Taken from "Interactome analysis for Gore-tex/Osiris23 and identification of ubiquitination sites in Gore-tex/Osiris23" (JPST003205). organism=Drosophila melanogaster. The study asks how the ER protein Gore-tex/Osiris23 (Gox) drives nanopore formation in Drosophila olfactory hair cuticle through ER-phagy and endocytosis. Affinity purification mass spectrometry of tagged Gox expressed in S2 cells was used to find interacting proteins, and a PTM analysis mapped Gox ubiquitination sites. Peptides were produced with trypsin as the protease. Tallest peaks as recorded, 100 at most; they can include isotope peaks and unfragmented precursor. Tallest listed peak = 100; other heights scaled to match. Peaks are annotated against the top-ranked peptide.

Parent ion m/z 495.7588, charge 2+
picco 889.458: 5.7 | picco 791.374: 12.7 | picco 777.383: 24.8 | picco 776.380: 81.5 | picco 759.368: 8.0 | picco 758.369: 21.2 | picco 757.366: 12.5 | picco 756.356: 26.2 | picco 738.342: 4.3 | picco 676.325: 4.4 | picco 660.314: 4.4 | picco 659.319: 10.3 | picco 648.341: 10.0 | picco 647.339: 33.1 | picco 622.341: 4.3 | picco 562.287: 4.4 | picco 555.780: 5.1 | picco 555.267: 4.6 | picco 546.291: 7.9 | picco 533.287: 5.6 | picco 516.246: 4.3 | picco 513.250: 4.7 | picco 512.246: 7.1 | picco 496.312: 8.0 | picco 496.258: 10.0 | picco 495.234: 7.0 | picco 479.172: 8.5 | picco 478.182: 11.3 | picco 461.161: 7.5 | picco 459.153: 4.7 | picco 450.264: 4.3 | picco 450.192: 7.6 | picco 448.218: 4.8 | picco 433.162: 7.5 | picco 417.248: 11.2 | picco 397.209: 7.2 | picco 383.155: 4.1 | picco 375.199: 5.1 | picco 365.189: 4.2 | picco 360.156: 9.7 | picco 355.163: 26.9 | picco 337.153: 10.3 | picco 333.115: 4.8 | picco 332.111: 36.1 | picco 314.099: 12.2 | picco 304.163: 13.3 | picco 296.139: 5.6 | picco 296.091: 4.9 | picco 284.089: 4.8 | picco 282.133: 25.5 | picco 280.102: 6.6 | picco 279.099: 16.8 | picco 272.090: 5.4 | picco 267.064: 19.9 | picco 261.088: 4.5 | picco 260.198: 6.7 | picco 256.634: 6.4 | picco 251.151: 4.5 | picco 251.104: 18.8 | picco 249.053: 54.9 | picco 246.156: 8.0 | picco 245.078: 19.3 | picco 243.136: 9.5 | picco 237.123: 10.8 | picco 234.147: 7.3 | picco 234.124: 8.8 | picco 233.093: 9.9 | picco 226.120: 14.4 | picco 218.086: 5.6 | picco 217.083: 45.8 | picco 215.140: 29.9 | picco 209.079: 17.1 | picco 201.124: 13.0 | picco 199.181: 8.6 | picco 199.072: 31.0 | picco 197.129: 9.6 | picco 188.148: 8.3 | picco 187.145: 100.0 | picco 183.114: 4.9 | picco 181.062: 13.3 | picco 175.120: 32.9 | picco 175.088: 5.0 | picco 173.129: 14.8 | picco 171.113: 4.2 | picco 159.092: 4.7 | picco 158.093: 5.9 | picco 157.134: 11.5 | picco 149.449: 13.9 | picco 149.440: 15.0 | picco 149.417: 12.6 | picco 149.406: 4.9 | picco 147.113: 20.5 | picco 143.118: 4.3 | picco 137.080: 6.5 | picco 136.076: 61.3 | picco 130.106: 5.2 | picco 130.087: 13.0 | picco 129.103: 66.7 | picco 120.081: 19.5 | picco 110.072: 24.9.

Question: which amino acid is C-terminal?
The residue is arginine (R).

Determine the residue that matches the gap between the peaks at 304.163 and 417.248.
The residue mass of leucine or isoleucine (L/I) is 113.084, which matches the gap of 113.085.

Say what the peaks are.
158.09 is y1-NH3 | 175.12 is y1 | 187.15 is a2 | 188.15 is a2 13C | 197.13 is b2-H2O | 215.14 is b2 | 304.16 is y2 | 417.25 is y3 | 546.29 is y4 | 647.34 is y5 | 648.34 is y5 13C | 758.37 is y6-H2O | 759.37 is y6-H2O 13C | 776.38 is y6 | 777.38 is y6 13C

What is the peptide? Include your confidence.
TLETELER
ID confidence: secure, 99%
Lower-ranked matches: none

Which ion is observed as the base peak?
Assignment for m/z 187.145: a2, i.e. the first 2 residues (TL), charge 1+, minus CO.

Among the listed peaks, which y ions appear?
y1, y2, y3, y4, y5 and y6.

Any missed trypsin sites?
Count: 0.

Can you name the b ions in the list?
b2.